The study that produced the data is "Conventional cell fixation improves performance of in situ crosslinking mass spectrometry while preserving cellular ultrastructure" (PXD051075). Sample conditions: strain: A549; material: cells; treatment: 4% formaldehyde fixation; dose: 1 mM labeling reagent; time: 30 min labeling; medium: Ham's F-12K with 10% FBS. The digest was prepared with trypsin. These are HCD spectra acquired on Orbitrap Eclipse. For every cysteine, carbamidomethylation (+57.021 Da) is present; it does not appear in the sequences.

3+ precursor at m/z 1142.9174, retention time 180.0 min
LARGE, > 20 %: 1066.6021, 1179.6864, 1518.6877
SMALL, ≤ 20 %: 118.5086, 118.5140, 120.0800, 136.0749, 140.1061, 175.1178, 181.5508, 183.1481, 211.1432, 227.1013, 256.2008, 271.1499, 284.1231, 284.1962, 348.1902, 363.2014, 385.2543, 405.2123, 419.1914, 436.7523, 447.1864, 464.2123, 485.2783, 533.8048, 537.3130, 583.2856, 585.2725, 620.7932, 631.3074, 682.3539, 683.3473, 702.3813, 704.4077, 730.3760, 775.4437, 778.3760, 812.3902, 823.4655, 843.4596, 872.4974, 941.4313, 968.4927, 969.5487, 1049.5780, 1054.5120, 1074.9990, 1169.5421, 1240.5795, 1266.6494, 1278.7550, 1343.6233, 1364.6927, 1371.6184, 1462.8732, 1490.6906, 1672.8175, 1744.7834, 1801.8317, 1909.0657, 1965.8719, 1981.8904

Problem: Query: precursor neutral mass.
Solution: From (m/z − 1.00728) × 3 we get 3425.730 Da.

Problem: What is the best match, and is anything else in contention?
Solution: NRPLSDEELDAMFPEGYK(prop)VLPPPAGYVPIR
Estimated probability: 90%
Next best: none

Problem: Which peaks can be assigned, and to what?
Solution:
* 120.0800 = imm. F
* 136.0749 = imm. Y
* 175.1178 = y1
* 183.1481 = int. PL-CO
* 211.1432 = int. PL
* 227.1013 = int. PE
* 256.2008 = int. K(prop)V-CO
* 271.1499 = b2
* 284.1231 = int. PEG
* 284.1962 = int. K(prop)V
* 348.1902 = int. YK(prop)
* 363.2014 = int. PPPA
* 385.2543 = y3
* 405.2123 = int. GYK(prop)
* 436.7523 = y8++
* 447.1864 = int. PEGY
* 485.2783 = y9++
* 533.8048 = y10++
* 583.2856 = int. PPPAGY
* 585.2725 = b10++
* 620.7932 = b11++
* 631.3074 = int. PEGYK(prop)
* 683.3473 = b6
* 704.4077 = y6
* 730.3760 = int. PEGYK(prop)V
* 775.4437 = y7
* 812.3902 = b7
* 872.4974 = y8
* 941.4313 = b8
* 969.5487 = y9
* 1049.5780 = y10-NH3
* 1054.5120 = b9
* 1066.6021 = y10
* 1074.9990 = b18++
* 1169.5421 = b10
* 1179.6864 = y11
* 1240.5795 = b11
* 1278.7550 = y12
* 1343.6233 = a12
* 1371.6184 = b12
* 1462.8732 = y13
* 1490.6906 = a13
* 1518.6877 = b13
* 1744.7834 = b15
* 1909.0657 = y17

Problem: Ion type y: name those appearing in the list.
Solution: y1, y3, y6, y7, y8, y9, y10, y11, y12, y13 and y17.